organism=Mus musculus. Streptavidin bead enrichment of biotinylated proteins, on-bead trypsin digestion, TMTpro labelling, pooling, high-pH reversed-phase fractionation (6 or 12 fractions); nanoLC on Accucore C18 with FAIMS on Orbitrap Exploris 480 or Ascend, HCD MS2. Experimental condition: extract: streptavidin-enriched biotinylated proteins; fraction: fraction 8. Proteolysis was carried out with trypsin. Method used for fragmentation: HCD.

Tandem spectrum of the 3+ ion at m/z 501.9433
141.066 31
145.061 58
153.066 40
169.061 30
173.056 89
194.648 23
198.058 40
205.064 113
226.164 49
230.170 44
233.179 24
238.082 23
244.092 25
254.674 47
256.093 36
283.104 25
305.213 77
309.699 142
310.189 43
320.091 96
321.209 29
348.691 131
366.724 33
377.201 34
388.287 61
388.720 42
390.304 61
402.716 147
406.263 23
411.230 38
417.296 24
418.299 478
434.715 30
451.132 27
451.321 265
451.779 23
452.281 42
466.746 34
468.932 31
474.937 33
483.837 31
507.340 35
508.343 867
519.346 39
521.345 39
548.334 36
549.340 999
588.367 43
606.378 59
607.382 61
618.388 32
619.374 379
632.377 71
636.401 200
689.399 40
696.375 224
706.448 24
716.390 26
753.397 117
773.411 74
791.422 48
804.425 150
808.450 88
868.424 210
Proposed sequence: (tmtpro)-LMM(ox)GDQGK(tmtpro) - 99%
Modifications: a TMTpro tag on the N-terminus, oxidation on M3 and a TMTpro tag on K8; Precursor error: -0.1 ppm; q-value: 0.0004; Organism: Mus musculus; Measured neutral mass: 1502.808 Da; Peptide ends: one end was not made by the enzyme; Order taken from the database: none
What each peak is:
141.066 31 n/a
145.061 58 internal GD-CO
153.066 40 n/a
169.061 30 n/a
173.056 89 internal GD
194.648 23 n/a
198.058 40 n/a
205.064 113 internal M(ox)G
226.164 49 y1^2
230.170 44 n/a
233.179 24 n/a
238.082 23 n/a
244.092 25 internal DQ
254.674 47 y2^2
256.093 36 n/a
283.104 25 n/a
305.213 77 whole tag
309.699 142 n/a
310.189 43 y3-NH3^2
320.091 96 internal M(ox)GD
321.209 29 n/a
348.691 131 n/a
366.724 33 n/a
377.201 34 n/a
388.287 61 n/a
388.720 42 n/a
390.304 61 a1
402.716 147 n/a
406.263 23 n/a
411.230 38 n/a
417.296 24 n/a
418.299 478 b1
434.715 30 n/a
451.132 27 internal MM(ox)GD
451.321 265 y1
451.779 23 n/a
452.281 42 n/a
466.746 34 n/a
468.932 31 n/a
474.937 33 n/a
483.837 31 n/a
507.340 35 n/a
508.343 867 y2
519.346 39 n/a
521.345 39 a2
548.334 36 n/a
549.340 999 b2
588.367 43 n/a
606.378 59 n/a
607.382 61 n/a
618.388 32 y3-H2O
619.374 379 y3-NH3
632.377 71 b3-CH4SO
636.401 200 y3
689.399 40 b4-CH4SO
696.375 224 b3
706.448 24 n/a
716.390 26 n/a
753.397 117 b4
773.411 74 n/a
791.422 48 y5-NH3
804.425 150 b5-CH4SO
808.450 88 y5
868.424 210 b5